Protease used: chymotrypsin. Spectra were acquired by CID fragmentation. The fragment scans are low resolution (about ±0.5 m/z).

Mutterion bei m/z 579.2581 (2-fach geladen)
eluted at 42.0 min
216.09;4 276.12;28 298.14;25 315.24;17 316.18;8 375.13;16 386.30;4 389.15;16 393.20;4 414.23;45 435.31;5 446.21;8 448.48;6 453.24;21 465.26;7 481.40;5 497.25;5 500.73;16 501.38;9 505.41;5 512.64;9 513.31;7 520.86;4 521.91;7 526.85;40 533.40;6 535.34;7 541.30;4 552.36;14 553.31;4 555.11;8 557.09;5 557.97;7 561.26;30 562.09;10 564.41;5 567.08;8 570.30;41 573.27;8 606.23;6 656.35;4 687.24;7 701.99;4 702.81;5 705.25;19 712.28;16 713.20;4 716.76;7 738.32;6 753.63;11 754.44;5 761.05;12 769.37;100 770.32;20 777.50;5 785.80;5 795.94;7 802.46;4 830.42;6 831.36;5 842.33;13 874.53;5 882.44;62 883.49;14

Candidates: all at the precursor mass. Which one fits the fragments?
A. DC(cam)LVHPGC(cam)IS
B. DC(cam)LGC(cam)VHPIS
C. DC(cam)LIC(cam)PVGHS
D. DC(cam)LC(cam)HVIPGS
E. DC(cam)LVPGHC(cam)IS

(B)

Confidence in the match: 99%
Annotation: 276.12: b2, 298.14: y3-H2O, 316.18: y3, 389.15: b3, 435.31: y4-H2O, 446.21: b4, 453.24: y4, 526.85: b9(2+), 552.36: y5, 553.31: y5 isotope, 570.30: p-H2O(2+), 606.23: b5, 687.24: b6-H2O, 705.25: b6, 712.28: y6, 713.20: y6 isotope, 769.37: y7, 770.32: y7 isotope, 842.33: b7, 882.44: y8, 883.49: y8 isotope